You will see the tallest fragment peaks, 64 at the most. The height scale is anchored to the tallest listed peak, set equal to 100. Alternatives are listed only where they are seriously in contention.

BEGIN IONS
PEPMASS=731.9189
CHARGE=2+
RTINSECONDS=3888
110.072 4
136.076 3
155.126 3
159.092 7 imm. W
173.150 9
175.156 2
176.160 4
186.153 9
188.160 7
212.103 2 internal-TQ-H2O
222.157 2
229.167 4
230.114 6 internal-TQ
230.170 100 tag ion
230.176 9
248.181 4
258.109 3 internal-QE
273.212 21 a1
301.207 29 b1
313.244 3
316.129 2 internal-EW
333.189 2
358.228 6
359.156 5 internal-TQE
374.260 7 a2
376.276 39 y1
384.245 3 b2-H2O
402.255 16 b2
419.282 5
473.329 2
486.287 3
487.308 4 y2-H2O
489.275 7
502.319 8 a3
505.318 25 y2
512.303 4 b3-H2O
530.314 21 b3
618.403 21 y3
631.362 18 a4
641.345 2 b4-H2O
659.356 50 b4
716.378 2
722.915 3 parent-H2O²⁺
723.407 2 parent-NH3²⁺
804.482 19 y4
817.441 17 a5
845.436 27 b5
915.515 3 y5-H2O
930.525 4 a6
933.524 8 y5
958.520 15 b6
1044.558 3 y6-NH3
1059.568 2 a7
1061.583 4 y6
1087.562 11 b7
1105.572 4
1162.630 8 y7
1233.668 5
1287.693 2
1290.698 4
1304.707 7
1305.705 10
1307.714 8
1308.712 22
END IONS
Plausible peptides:
1. [TMT6plex]-ATQEWLEK[TMT6plex] (prob. 0.99)
Molecular formula: C61[13C]8H109N13[15N]2O19
Calculated mass: 1461.8233 Da
Intensity explained: 77%
Bond coverage: 7 of 7
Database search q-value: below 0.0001
Protein match: Nuclear mitotic apparatus protein 1 (NUMA1, Q14980)
Protein's organism: Homo sapiens
Order not shown by the fragments: none

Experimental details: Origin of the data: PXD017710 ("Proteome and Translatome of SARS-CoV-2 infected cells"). The material is from Homo sapiens. Sample conditions: run type: fraction series; material: cells; fraction: 4. The enzyme used for digestion was trypsin. Note that the data were acquired on Q Exactive HF with HCD fragmentation.